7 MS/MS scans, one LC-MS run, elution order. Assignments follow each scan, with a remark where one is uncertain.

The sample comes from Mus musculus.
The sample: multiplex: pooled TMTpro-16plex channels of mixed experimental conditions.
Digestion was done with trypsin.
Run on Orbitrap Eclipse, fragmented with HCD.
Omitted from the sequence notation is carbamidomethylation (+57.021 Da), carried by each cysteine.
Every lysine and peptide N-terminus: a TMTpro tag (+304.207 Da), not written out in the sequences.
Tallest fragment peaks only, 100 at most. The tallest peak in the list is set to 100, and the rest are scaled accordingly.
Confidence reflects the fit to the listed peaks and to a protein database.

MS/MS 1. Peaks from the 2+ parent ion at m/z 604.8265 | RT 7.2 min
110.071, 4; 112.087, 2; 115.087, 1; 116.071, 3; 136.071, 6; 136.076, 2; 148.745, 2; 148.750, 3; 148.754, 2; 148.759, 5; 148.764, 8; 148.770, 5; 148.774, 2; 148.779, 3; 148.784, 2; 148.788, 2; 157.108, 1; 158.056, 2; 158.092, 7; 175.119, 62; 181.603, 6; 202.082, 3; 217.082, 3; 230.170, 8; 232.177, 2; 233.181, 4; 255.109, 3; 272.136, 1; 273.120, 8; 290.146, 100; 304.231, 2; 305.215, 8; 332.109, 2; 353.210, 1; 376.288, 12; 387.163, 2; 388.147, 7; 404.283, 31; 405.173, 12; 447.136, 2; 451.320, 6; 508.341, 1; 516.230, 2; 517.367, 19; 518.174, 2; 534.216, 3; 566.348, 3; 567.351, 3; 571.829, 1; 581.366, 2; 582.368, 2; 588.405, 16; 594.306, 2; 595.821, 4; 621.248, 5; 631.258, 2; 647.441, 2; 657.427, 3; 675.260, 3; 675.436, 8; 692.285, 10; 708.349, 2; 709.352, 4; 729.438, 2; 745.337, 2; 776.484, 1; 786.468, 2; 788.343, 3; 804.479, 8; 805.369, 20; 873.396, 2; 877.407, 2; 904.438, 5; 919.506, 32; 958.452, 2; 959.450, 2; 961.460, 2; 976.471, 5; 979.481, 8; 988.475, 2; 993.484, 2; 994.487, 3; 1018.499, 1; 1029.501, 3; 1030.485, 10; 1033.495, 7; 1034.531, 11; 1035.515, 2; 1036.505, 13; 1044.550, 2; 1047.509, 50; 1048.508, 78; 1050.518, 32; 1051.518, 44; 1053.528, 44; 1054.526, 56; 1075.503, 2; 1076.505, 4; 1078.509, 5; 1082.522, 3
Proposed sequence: VLASEDDR
Conf.: 99%
Alternatives: n/a
Annotated peaks: 112.087 = imm. R-NH3, 157.108 = y1-H2O, 158.092 = y1-NH3, 175.119 = y1, 217.082 = internal-SE, 272.136 = y2-H2O, 273.120 = y2-NH3, 290.146 = y2, 305.215 = whole tag, 332.109 = internal-SED, 376.288 = a1, 387.163 = y3-H2O, 388.147 = y3-NH3, 404.283 = b1, 405.173 = y3, 447.136 = internal-SEDD, 517.367 = b2, 534.216 = y4, 588.405 = b3, 595.821 = precursor-H2O(2+), 621.248 = y5, 647.441 = a4, 657.427 = b4-H2O, 675.260 = y6-NH3, 675.436 = b4, 692.285 = y6, 776.484 = a5, 786.468 = b5-H2O, 788.343 = y7-NH3, 804.479 = b5, 805.369 = y7, 919.506 = b6, 1034.531 = b7

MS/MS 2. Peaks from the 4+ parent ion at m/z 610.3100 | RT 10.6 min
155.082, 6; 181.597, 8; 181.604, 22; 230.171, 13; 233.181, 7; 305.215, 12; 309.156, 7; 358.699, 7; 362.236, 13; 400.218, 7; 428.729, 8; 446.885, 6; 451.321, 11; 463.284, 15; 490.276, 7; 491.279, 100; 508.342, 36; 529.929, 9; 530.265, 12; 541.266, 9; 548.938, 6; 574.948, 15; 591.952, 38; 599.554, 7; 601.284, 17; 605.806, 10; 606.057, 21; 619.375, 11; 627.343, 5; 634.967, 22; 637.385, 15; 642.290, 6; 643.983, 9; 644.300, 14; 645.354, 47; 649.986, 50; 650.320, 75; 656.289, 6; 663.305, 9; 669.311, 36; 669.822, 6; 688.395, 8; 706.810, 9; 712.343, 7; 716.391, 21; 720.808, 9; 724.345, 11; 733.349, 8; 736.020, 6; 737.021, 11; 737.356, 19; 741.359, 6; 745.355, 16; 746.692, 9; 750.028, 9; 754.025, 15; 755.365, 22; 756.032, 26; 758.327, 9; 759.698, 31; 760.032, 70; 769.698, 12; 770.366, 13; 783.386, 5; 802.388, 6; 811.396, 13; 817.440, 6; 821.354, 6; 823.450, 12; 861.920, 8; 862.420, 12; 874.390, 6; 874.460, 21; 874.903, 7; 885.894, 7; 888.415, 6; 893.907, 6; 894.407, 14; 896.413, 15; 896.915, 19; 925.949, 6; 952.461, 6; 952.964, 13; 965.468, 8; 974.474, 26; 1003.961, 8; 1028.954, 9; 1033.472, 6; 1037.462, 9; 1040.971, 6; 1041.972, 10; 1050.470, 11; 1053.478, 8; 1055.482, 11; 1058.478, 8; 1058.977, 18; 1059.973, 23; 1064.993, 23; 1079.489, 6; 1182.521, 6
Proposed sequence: GEPGATGVQGPPGPAGEEGK plus a calcium ion in place of two protons (+37.947 Da), site not determined
Conf.: 90%
Alternatives: n/a
Annotated peaks: 305.215 = whole tag, 309.156 = internal-GPPG, 362.236 = b1, 451.321 = y1, 463.284 = a2, 491.279 = b2, 508.342 = y2, 605.806 = precursor-H2O(4+), 606.057 = precursor-NH3(4+), 619.375 = y3-H2O, 627.343 = b4-H2O, 637.385 = y3, 645.354 = b4, 688.395 = a5, 716.391 = b5, 724.345 = y12-H2O(2+), 733.349 = y12(2+), 802.388 = y14-H2O(2+), 811.396 = y14(2+), 817.440 = b6, 861.920 = y15(2+), 862.420 = y15(2+) M+1, 874.460 = b7, 925.949 = y17(2+), 965.468 = y18-H2O(2+), 974.474 = y18(2+)

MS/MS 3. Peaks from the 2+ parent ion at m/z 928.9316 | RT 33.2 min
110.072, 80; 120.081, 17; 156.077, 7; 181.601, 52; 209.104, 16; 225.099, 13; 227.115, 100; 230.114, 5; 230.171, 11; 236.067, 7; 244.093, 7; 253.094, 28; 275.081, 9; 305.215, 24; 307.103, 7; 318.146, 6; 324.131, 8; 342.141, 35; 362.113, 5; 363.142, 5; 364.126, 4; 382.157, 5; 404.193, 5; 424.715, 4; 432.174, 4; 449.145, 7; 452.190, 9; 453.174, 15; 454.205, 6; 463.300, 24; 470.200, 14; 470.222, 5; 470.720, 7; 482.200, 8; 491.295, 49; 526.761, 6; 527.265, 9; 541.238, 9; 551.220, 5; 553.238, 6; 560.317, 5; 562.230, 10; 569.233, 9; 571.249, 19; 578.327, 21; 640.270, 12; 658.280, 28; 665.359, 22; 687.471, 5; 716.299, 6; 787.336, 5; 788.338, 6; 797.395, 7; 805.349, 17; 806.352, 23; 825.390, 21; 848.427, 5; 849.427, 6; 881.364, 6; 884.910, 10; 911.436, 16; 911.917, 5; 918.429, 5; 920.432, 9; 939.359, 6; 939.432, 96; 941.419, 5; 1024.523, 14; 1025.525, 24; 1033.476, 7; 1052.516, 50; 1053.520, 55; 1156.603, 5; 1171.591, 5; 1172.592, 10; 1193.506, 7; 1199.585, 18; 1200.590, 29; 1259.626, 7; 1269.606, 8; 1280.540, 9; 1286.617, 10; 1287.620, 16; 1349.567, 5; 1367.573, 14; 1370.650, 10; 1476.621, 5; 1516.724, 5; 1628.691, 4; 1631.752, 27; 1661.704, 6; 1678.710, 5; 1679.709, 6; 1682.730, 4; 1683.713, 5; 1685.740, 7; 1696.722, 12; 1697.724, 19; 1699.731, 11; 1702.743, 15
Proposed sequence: WSSCNIFSTQDHA
Conf.: 99%
Alternatives: n/a
Annotated peaks: 110.072 = imm. H, 120.081 = imm. F, 209.104 = y2-H2O, 225.099 = internal-DH-CO, 227.115 = y2, 230.114 = internal-TQ, 244.093 = internal-QD, 253.094 = internal-DH, 275.081 = internal-CN, 305.215 = whole tag, 324.131 = y3-H2O, 342.141 = y3, 362.113 = internal-SCN, 432.174 = internal-STQD, 449.145 = internal-SSCN, 452.190 = y4-H2O, 453.174 = y4-NH3, 463.300 = a1, 470.200 = y4, 482.200 = internal-TQDH, 491.295 = b1, 553.238 = y5-H2O, 560.317 = b2-H2O, 571.249 = y5, 578.327 = b2, 640.270 = y11(2+), 658.280 = y6, 665.359 = b3, 787.336 = y7-H2O, 797.395 = a4, 805.349 = y7, 825.390 = b4, 911.436 = a5, 918.429 = y8, 939.432 = b5, 1024.523 = a6, 1052.516 = b6, 1053.520 = b6 M+1, 1171.591 = a7, 1199.585 = b7, 1286.617 = b8, 1287.620 = b8 M+1, 1370.650 = b9-NH3

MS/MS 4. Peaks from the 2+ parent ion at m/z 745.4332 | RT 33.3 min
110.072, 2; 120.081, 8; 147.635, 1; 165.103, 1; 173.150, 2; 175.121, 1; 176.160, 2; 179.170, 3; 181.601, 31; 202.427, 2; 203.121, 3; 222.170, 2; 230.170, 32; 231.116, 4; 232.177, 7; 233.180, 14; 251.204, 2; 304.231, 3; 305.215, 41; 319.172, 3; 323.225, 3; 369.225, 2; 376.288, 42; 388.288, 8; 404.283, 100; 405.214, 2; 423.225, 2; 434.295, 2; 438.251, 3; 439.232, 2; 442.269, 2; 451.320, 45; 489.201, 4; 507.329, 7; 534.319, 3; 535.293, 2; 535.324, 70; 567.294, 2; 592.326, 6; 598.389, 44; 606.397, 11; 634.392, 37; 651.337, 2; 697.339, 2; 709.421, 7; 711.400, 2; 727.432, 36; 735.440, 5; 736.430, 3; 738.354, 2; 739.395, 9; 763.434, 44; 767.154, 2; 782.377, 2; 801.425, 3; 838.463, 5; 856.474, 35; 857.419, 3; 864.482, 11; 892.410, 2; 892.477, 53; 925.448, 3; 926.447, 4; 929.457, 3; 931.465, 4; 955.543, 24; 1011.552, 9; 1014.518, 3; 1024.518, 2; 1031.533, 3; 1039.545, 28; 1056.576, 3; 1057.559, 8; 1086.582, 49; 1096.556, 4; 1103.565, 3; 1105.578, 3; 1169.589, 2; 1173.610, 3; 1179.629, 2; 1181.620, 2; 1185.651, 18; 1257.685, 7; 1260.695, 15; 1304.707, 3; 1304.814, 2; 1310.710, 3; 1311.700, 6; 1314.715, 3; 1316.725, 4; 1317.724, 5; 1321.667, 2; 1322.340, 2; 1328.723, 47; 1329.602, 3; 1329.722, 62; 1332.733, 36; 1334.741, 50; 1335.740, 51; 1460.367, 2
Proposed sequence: VMVEEFK
Conf.: 99%
Alternatives: n/a
Annotated peaks: 120.081 = imm. F, 203.121 = internal-MV-CO, 231.116 = internal-MV, 305.215 = whole tag, 376.288 = a1, 404.283 = b1, 434.295 = y1-NH3, 451.320 = y1, 489.201 = internal-MVEE, 507.329 = a2, 535.324 = b2, 598.389 = y2, 606.397 = a3, 634.392 = b3, 709.421 = y3-H2O, 727.432 = y3, 735.440 = a4, 736.430 = precursor-H2O(2+), 763.434 = b4, 838.463 = y4-H2O, 856.474 = y4, 864.482 = a5, 892.477 = b5, 955.543 = y5, 1011.552 = a6, 1039.545 = b6, 1086.582 = y6

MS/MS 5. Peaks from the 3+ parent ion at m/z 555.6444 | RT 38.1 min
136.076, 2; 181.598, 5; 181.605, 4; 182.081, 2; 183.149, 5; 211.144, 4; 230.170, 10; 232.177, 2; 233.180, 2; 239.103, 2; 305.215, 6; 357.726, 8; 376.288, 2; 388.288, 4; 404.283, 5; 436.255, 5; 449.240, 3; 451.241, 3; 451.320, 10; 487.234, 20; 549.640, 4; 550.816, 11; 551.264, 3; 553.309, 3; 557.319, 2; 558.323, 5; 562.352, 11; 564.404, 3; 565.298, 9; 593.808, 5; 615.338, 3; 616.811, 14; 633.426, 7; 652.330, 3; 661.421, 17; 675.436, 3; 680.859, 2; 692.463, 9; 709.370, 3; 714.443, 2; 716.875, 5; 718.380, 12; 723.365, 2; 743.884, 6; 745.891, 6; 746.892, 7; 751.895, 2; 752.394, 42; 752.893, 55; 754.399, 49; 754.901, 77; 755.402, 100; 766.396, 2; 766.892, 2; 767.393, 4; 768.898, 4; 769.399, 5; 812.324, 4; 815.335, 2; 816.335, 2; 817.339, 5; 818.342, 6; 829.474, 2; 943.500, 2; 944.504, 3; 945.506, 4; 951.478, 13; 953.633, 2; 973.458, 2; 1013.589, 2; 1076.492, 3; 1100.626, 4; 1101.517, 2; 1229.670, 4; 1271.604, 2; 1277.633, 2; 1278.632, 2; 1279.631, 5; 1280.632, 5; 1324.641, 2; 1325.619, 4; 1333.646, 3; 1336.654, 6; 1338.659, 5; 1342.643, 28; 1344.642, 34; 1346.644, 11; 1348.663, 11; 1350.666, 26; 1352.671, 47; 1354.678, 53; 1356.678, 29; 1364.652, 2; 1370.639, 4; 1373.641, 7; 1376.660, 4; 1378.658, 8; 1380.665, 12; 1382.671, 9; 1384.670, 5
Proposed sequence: MESALDQLK with a sodium ion in place of a proton (+21.982 Da) (unlocalised)
Conf.: 40%
Alternatives: other, probability 60%
Annotated peaks: 305.215 = whole tag, 436.255 = b1, 451.320 = y1, 549.640 = precursor-H2O(3+), 550.816 = y7(2+), 564.404 = y2, 565.298 = b2, 615.338 = y8(2+), 652.330 = b3, 675.436 = y3-NH3, 692.463 = y3, 723.365 = b4, 829.474 = y4, 973.458 = b6, 1013.589 = y6, 1100.626 = y7, 1101.517 = b7, 1229.670 = y8

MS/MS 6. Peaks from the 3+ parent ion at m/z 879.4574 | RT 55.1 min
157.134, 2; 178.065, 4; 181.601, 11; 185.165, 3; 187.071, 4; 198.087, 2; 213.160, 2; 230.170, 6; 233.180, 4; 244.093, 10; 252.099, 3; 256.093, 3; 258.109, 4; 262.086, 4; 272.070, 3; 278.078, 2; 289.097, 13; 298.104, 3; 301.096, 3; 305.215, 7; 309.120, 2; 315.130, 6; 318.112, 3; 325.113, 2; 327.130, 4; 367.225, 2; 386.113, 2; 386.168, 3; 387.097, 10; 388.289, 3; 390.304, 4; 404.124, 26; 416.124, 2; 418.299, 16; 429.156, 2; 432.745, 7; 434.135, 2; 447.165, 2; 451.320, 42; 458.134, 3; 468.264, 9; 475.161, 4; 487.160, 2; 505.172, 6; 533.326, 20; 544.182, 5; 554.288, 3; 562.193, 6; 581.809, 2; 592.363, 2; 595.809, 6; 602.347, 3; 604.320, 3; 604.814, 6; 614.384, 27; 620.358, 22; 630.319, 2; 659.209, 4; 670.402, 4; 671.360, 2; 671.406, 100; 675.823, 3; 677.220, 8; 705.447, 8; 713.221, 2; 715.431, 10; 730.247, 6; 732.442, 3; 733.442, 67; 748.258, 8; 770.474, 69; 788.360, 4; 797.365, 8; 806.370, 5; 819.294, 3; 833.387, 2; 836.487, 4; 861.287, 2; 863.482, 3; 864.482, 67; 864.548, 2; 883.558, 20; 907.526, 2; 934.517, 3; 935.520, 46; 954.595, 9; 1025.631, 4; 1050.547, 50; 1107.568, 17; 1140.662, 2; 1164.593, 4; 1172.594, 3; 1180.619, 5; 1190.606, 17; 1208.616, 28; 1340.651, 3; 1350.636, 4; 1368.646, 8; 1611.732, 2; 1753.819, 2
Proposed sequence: IDSLMADGTCQDAAIVGYK
Conf.: 99%
Alternatives: n/a
Annotated peaks: 185.165 = internal-IV-CO, 187.071 = internal-AD, 213.160 = internal-IV, 244.093 = internal-QD, 258.109 = internal-DAA, 262.086 = internal-TC, 289.097 = internal-CQ, 305.215 = whole tag, 315.130 = internal-QDA, 318.112 = internal-MAD, 386.168 = internal-QDAA, 390.304 = a1, 404.124 = internal-CQD, 418.299 = b1, 434.135 = internal-DGTC, 447.165 = internal-GTCQ, 451.320 = y1, 475.161 = internal-CQDA, 505.172 = internal-TCQD, 533.326 = b2, 592.363 = a3, 602.347 = b3-H2O, 614.384 = y2, 620.358 = b3, 671.406 = y3, 705.447 = a4, 715.431 = b4-H2O, 733.442 = b4, 770.474 = y4, 836.487 = a5, 864.482 = b5, 883.558 = y5, 907.526 = a6, 935.520 = b6, 954.595 = y6, 1025.631 = y7, 1050.547 = b7, 1107.568 = b8, 1140.662 = y8, 1180.619 = a9, 1190.606 = b9-H2O, 1208.616 = b9, 1340.651 = a10, 1350.636 = b10-H2O, 1368.646 = b10, 1611.732 = b12, 1753.819 = b14

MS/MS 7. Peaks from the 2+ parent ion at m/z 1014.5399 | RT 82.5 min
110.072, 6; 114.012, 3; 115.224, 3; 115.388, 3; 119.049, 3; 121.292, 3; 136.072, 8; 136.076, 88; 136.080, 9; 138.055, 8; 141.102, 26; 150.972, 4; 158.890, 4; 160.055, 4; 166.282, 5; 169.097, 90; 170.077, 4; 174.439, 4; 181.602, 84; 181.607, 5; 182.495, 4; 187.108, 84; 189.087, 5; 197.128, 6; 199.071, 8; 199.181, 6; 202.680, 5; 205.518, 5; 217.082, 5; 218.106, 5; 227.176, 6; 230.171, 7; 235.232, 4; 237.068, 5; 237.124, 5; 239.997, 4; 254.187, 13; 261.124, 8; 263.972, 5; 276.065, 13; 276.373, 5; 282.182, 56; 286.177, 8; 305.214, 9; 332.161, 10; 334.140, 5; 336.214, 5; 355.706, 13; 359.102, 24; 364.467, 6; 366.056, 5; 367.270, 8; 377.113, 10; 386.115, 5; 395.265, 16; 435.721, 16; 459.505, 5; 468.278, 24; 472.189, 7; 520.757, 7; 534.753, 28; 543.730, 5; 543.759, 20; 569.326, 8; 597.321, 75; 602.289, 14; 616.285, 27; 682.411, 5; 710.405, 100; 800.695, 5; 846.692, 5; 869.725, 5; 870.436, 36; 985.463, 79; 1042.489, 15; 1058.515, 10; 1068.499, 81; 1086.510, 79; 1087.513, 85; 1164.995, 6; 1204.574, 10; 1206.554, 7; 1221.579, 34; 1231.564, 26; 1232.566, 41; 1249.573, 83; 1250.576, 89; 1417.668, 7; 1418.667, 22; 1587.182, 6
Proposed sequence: YELCDTYPALLVVPA
Conf.: 99%
Alternatives: n/a
Annotated peaks: 136.076 = imm. Y, 169.097 = y2-H2O, 187.108 = y2, 189.087 = internal-DT-CO, 197.128 = internal-VP, 199.071 = internal-DT-H2O, 199.181 = internal-LL-CO, 217.082 = internal-DT, 227.176 = internal-LL, 261.124 = internal-YP, 276.065 = internal-CD, 282.182 = internal-PAL, 286.177 = y3, 305.214 = whole tag, 332.161 = internal-YPA, 359.102 = internal-CDT-H2O, 377.113 = internal-CDT, 395.265 = internal-PALL, 468.278 = b1, 569.326 = a2, 597.321 = b2, 682.411 = a3, 710.405 = b3, 870.436 = b4, 985.463 = b5, 1058.515 = a6, 1068.499 = b6-H2O, 1086.510 = b6, 1087.513 = b6 M+1, 1221.579 = a7, 1231.564 = b7-H2O, 1249.573 = b7, 1250.576 = b7 M+1, 1417.668 = b9